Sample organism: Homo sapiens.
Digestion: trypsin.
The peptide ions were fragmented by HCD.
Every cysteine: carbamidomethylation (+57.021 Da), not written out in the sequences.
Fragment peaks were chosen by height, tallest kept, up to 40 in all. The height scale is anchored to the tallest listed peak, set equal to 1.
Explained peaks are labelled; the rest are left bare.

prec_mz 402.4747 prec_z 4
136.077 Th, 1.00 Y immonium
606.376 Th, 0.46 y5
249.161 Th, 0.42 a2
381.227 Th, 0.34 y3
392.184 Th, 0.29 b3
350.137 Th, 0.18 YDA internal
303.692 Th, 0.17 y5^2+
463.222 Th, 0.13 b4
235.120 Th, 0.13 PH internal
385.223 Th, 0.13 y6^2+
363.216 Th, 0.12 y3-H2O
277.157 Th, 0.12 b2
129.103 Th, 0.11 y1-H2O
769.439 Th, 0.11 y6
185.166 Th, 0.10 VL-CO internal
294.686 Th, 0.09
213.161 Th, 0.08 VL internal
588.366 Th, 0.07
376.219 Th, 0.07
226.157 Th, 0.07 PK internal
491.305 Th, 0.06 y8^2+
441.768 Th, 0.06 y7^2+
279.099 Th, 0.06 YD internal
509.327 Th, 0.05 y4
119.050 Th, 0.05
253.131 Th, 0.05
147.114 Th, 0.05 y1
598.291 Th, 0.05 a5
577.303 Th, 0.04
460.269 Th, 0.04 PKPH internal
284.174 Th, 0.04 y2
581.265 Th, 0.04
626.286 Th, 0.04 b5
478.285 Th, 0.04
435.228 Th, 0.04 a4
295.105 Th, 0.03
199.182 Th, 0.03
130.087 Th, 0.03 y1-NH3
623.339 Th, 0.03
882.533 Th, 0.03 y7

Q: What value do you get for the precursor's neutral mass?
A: Multiplying (m/z − 1.00728) by 4 gives a neutral mass of 1605.870 Da.

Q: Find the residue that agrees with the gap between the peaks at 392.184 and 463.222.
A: A residue mass of 71.037, that of alanine (A), matches the observed gap of 71.038.

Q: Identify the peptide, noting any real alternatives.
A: LYDAYVLYPKPHK, 0.99

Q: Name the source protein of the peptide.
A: Interleukin-1 receptor-like 2 (IL1RL2, Q9HB29), residues 382 to 394.

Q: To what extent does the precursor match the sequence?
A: Error +8.8 ppm vs. calculated m/z 402.4712.

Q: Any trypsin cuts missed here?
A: Missed sites: 0.

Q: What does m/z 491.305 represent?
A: For m/z 491.305, the assignment is y8^2+: the last 8 residues (VLYPKPHK), charge 2+.